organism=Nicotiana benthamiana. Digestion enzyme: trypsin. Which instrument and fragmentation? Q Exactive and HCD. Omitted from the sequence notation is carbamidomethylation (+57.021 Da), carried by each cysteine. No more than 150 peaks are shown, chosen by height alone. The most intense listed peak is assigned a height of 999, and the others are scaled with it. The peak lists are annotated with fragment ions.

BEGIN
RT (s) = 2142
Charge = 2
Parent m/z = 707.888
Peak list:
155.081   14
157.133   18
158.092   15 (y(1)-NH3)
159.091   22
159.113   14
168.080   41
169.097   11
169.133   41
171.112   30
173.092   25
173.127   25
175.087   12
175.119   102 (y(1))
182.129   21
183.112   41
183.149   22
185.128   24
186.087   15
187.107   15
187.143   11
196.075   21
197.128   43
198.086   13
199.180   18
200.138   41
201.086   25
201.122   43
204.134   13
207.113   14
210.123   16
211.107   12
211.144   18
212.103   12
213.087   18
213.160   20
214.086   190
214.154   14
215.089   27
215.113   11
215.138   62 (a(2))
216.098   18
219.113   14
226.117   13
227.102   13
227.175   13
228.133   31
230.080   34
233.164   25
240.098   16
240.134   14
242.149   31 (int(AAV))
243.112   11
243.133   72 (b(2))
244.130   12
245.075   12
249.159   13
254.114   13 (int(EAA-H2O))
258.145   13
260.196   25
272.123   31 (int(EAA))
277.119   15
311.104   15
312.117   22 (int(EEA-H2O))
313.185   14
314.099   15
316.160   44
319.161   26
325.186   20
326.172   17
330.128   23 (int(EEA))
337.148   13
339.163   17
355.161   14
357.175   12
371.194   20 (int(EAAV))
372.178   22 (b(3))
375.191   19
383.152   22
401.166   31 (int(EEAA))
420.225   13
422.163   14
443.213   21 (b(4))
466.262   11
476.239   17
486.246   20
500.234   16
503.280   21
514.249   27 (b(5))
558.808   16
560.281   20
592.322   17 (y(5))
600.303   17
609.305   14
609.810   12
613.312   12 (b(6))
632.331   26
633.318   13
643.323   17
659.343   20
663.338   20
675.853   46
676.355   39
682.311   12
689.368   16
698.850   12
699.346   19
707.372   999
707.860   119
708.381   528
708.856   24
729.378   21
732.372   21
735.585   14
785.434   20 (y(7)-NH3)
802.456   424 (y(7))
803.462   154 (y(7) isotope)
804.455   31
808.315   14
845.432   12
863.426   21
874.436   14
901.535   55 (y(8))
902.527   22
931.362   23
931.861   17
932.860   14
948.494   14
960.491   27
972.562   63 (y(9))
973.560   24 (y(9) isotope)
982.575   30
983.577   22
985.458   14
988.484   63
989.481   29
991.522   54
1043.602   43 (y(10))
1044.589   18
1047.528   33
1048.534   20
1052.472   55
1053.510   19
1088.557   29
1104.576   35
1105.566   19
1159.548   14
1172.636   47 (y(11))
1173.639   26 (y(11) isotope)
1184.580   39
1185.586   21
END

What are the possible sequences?
IEEAAVPLGFNVR 0.99

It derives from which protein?
non-specific serine/threonine protein kinase (LOC104235630, A0A1U7XA51, Nicotiana sylvestris), residues 363 to 375 (other genes whose proteins hold it: 2).

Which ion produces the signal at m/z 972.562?
For m/z 972.562, the assignment is y(9): the last 9 residues (AVPLGFNVR), charge 1+.

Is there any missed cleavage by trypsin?
No.

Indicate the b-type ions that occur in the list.
b2, b3, b4, b5 and b6.